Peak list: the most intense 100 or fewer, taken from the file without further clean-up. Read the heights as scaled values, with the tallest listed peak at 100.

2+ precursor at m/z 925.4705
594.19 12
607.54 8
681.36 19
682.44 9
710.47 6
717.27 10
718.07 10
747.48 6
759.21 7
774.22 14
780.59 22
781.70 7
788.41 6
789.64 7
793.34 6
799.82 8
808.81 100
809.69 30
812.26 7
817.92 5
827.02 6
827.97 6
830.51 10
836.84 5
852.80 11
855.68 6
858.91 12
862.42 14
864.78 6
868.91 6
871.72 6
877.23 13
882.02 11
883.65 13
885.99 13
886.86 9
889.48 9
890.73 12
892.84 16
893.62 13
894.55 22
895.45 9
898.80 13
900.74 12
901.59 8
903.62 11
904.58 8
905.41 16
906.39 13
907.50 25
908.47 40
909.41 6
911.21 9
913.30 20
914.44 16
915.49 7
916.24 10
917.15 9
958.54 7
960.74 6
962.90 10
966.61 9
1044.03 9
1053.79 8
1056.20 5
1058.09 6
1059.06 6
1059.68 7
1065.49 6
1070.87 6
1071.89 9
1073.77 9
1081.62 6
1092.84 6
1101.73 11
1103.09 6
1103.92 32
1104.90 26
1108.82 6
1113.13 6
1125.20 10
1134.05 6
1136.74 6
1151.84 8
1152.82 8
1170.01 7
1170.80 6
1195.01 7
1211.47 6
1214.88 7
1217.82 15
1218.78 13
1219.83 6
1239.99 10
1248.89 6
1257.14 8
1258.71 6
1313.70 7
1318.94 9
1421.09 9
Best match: FSPVTTNPIIVSGGW[Dioxidation]DK - good, 85%
Modified residues: dioxidation on W15; Chemical formula: C84H128N20O27; Share of listed intensity explained: 26%; Bond coverage: 6 of 16; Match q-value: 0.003; Order not fixed by the main ion series: F1-S2, P3-T5, P8-I10, S12-K17
Fragment ions:
681.36 y6
682.44 y6 M+1
747.48 b7
780.59 y7
781.70 y7 M+1
808.81 y15 2+
1053.79 b10-NH3
1070.87 b10
1103.92 y10
1104.90 y10 M+1
1151.84 b11-H2O
1170.01 b11
1217.82 y11
1218.78 y11 M+1
1318.94 y12

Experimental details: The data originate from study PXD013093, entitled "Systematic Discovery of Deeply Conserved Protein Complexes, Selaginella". The material is from Selaginella moellendorffii. Sample details: run type: fraction series; material: green tissue; extract: native protein extract, size exclusion chromatography; fraction: SEC fraction 12. Protein cleavage by trypsin. MS/MS acquired on Orbitrap Fusion Lumos. Fragment tolerance: 0.5 m/z.